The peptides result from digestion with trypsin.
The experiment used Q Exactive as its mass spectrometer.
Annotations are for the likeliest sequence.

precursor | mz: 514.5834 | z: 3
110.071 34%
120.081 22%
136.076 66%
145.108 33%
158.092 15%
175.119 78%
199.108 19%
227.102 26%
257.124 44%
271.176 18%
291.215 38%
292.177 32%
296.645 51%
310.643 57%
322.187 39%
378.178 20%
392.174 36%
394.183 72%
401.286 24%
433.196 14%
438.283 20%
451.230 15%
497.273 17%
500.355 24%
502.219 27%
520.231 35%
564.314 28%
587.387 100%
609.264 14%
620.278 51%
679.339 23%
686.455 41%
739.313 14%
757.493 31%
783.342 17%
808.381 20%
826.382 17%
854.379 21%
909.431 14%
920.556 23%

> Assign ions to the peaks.
175.119,y1 +R
322.187,y2 +F
451.230,y3 +E
564.314,y4 +L
679.339,y5 +D
808.381,y6 +E
909.431,y7 +T
433.196,b2 +[iTRAQ4plex]-C[Carbamidomethyl]Q
520.231,b3 +S
158.092,y1-NH3
502.219,b3-H2O
120.081,imm(F)
145.108,intact tag

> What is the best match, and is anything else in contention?
* [iTRAQ4plex]-C[Carbamidomethyl]QSLTEDLEFR, firm, 99%

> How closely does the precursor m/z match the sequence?
We calculate m/z 514.5844, so the error is -1.9 ppm.

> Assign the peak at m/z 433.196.
The signal at m/z 433.196 is annotated b2: the first 2 residues (CQ), charge 1+.

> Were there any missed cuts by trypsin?
None were missed.

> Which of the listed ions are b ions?
b2 and b3.